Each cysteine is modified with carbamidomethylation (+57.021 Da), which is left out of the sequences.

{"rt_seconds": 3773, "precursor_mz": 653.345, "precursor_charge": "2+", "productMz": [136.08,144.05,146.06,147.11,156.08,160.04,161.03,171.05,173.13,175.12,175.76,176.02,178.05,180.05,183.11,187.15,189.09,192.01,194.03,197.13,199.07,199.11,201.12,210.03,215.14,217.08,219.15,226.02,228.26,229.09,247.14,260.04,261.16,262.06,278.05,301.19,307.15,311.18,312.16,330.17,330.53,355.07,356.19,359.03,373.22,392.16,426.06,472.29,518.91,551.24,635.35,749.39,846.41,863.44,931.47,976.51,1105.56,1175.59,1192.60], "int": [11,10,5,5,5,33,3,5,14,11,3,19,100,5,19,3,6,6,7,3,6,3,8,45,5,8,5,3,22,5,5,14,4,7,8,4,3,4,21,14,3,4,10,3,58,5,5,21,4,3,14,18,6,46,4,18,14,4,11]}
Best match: LSELNNYVPTR
Estimated probability: 99%
Not ruled out: n/a
Calculated mass: 1304.6725 Da | Share of listed intensity explained: 49% | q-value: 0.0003
Peak annotations: {"175.12": "y1", "373.22": "y3", "472.29": "y4", "635.35": "y5", "749.39": "y6", "863.44": "y7", "976.51": "y8", "1105.56": "y9", "1192.60": "y10", "201.12": "b2", "330.17": "b3", "356.19": "y3-NH3", "846.41": "y7-NH3", "1175.59": "y10-NH3", "183.11": "b2-H2O", "312.16": "b3-H2O", "173.13": "a2", "189.09": "SE-CO internal", "197.13": "VP internal", "199.07": "SE-H2O internal", "199.11": "PT internal", "217.08": "SE internal", "229.09": "NN internal", "392.16": "NNY internal", "136.08": "Imm-Y"}

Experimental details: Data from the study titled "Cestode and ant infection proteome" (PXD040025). organism=Temnothorax nylanderi. The study asks how the cestode Anomotaenia brevis changes its ant intermediate host Temnothorax nylanderi, which lives longer and changes behaviour and colour when infected. Haemolymph proteomes of infected ants and uninfected ants were compared to find parasite-secreted proteins and shifts in host proteins. Digestion was done with trypsin. These are HCD spectra acquired on Q Exactive HF.